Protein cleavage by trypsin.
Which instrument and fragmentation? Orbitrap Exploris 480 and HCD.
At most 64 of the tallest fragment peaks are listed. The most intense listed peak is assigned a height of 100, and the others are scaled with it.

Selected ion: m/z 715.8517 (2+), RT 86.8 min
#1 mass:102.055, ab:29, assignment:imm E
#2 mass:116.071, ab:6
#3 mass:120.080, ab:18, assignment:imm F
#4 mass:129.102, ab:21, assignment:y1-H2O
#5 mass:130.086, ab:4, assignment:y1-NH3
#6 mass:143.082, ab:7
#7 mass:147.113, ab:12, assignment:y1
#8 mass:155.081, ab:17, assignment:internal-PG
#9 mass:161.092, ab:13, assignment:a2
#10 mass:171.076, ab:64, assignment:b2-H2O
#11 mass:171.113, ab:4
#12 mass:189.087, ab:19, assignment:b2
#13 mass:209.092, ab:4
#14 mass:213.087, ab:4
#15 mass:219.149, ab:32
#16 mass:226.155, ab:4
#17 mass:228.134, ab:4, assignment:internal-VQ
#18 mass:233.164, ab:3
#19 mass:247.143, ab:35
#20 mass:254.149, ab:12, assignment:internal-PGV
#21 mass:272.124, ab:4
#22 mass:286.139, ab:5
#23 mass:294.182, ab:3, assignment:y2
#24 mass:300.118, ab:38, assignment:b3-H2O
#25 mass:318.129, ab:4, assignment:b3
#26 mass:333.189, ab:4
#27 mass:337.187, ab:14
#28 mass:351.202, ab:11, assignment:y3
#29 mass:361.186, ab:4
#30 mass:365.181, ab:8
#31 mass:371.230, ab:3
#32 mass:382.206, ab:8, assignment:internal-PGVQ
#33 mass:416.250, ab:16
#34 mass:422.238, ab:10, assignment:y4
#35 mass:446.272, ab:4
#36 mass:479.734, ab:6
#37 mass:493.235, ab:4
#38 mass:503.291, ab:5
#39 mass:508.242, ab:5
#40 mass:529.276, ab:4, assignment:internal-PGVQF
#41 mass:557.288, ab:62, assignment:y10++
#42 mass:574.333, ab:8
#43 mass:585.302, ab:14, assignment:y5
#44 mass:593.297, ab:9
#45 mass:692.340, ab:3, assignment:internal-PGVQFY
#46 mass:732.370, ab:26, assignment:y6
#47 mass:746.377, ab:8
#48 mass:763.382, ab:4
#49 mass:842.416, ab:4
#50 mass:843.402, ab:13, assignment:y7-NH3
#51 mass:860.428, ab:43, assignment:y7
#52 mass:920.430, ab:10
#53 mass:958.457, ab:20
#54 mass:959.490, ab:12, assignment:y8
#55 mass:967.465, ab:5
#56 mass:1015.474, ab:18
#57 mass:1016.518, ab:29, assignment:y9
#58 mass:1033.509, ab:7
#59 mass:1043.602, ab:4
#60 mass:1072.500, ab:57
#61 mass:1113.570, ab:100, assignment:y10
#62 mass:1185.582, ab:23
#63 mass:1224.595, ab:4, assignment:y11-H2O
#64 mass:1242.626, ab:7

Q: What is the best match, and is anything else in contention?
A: STEPGVQFYAGFK (confidence 0.99)
Probably co-isolated: FVIGGPDGDAGLTGR/2 at m/z 716.37, with 247.143 (b2); 333.189 (y3); 446.272 (y4); 503.291 (y5); 574.333 (y6); 746.377 (y8); 958.457 (y10); 1015.474 (y11); 1072.500 (y12); 1185.582 (y13)